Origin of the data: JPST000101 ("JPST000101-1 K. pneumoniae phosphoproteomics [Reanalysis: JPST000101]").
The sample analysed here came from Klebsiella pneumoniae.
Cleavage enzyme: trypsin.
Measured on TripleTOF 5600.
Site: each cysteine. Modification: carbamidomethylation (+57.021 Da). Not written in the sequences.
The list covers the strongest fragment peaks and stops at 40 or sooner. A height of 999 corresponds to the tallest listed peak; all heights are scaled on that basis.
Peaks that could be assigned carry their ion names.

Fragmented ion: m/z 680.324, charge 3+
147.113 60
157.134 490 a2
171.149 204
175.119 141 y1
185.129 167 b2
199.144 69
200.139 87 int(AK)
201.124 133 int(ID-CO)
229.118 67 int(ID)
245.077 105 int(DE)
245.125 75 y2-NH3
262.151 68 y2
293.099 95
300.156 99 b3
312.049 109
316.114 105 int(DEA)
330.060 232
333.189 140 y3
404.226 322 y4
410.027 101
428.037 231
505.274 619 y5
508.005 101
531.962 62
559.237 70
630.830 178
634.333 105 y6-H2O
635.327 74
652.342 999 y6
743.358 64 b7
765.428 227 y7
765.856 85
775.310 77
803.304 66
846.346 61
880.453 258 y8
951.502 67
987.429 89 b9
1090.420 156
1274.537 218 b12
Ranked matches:
1. AIDEAKDEDTADIFTAASR (confident, 99%)
Elemental formula: C85H135N23O35
Share of listed intensity explained: 69%
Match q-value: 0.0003
Stretches of unproven order: A1-I2, E4-D7, E8-D9, T10-A11